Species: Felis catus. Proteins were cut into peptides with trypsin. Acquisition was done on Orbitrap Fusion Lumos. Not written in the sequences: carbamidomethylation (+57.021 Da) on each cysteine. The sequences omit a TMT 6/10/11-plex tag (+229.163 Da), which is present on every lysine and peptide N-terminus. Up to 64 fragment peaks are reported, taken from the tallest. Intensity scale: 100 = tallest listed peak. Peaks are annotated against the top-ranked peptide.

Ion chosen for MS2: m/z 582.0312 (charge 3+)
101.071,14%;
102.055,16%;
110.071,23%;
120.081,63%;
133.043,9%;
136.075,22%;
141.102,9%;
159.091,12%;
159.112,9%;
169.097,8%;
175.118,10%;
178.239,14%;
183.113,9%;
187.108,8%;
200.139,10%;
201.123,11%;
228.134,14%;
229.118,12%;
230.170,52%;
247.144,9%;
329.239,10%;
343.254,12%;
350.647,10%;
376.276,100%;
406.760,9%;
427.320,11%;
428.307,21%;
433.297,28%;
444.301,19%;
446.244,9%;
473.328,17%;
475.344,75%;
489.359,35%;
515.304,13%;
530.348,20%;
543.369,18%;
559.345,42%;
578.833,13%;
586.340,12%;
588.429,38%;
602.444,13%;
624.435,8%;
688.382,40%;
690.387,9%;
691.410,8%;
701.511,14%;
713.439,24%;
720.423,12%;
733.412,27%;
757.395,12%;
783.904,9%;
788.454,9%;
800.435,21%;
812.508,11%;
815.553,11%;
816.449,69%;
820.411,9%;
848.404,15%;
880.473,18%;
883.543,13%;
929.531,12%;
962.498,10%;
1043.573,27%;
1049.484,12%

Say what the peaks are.
376.276: y(1) +K, 475.344: y(2) +V, 588.429: y(3) +L, 701.511: y(4) +L, 815.553: y(5) +N, 329.239: b(1) +V, 428.307: b(2) +V, 559.345: b(3) +M, 816.449: b(5) +EQ, 929.531: b(6) +L, 1043.573: b(7) +N, 788.454: a(5), 101.071: imm. Q, 102.055: imm. E, 230.170: whole tag

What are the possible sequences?
VVMEQLNLLVK (0.99)

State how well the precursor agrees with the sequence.
Referenced to the computed m/z of 582.0317, the error is -0.9 ppm.

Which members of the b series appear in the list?
b1, b2, b3, b5, b6 and b7.

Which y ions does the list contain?
y1, y2, y3, y4 and y5.